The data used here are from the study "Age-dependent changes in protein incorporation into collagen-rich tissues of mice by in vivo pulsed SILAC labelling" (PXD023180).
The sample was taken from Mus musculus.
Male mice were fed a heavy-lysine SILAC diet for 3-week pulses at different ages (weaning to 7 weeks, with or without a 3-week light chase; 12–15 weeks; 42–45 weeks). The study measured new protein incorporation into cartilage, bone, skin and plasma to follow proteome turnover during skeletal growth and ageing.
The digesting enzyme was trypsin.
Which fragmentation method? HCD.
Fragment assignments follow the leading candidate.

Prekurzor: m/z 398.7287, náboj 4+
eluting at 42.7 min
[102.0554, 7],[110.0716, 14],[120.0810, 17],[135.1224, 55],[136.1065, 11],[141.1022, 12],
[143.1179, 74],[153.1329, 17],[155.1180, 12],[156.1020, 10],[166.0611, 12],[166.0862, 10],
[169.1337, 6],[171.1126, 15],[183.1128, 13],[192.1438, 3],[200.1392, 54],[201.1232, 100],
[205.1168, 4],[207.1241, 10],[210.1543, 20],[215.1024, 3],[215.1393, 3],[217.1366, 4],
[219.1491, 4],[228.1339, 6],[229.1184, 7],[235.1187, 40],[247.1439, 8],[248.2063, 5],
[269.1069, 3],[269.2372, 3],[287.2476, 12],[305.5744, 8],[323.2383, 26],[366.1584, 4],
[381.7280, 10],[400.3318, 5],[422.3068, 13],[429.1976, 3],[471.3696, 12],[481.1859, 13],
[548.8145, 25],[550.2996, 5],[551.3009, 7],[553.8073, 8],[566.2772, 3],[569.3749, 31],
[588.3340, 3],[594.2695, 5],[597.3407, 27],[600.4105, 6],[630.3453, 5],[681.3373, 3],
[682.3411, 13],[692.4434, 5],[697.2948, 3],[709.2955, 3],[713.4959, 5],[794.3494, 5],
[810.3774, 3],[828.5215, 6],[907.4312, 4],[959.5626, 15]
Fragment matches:
153.1329	y1
287.2476	y2
400.3318	y3
471.3696	y4
600.4105	y5
713.4959	y6
828.5215	y7
959.5626	y8
548.8145	y9++
597.3407	y10++
171.1126	b2
135.1224	y1-H2O
136.1065	y1-NH3
269.2372	y2-H2O
588.3340	y10-H2O++
143.1179	a2
366.1584	internal-PHM
429.1976	internal-DIEA
481.1859	internal-PHMD
594.2695	internal-PHMDI
102.0554	E immonium
110.0716	H immonium
Best match: AVDIPHMDIEALK(+6)K(+6)
Match confidence: near certain
Mods: a heavy SILAC label on K13 and a heavy SILAC label on K14
Formula: C58[13C]12H118N18O21S
Intensity explained: 39%
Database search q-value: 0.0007
Precursor neutral mass: 1590.886 Da
Residues the ladder does not order: A1-V2, D3-I4